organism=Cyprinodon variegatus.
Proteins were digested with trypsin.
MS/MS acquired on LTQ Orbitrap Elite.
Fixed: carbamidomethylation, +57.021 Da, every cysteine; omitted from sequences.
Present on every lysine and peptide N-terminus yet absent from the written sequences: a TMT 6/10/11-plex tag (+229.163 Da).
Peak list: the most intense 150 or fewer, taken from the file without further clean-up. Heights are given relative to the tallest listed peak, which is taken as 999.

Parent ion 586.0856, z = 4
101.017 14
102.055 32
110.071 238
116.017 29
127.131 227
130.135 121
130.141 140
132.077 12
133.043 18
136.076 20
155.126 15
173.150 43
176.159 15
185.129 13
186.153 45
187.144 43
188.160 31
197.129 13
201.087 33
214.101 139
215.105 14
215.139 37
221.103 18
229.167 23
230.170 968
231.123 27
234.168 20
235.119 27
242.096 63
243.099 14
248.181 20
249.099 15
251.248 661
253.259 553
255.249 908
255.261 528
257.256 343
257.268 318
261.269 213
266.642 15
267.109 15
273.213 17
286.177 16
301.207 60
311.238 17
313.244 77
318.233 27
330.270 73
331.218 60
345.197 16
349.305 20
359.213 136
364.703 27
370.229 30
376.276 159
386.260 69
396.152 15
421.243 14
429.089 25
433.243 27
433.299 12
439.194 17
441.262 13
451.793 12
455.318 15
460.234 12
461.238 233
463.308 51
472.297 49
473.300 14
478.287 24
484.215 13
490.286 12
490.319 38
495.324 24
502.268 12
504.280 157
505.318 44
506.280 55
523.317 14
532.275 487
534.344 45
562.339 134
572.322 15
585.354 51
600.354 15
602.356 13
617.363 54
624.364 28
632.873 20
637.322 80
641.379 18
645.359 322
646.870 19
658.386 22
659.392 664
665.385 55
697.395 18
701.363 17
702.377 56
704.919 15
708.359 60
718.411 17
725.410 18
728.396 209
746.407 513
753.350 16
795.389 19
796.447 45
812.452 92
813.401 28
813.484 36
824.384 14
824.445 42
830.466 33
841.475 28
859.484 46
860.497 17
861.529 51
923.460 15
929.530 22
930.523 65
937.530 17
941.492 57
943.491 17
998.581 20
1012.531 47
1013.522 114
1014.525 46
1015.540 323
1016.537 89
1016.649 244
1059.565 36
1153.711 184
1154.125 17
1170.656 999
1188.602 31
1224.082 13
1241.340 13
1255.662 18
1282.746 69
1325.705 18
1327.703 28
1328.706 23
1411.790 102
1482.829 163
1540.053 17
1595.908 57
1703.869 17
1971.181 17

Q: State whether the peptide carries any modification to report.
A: No, there is none to report.

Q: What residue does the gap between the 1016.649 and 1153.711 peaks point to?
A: The gap amounts to 137.062; the matching residue is histidine (H) at residue mass 137.059.

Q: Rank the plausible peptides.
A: ACALTIAEEHKPGEK
P(correct): 99%

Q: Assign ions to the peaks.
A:
376.276,y1
505.318,y2
562.339,y3
659.392,y4
1016.649,y5
1153.711,y6
1282.746,y7
1411.790,y8
1482.829,y9
1595.908,y10
301.207,b1
461.238,b2
532.275,b3
645.359,b4
746.407,b5
859.484,b6
930.523,b7
1059.565,b8
1188.602,b9
641.379,y4-H2O
632.873,y7-H2O²⁺
697.395,y8-H2O²⁺
728.396,b5-H2O
841.475,b6-H2O
273.213,a1
433.243,a2
504.280,a3
617.363,a4
718.411,a5
286.177,internal ALT
396.152,internal EEH
624.364,internal EHK
102.055,immonium E
110.071,immonium H
133.043,immonium C(cam)
230.170,whole tag
127.131,tag reporter
130.135,tag reporter
130.141,tag reporter

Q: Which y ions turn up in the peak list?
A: y1, y2, y3, y4, y5, y6, y7, y8, y9 and y10.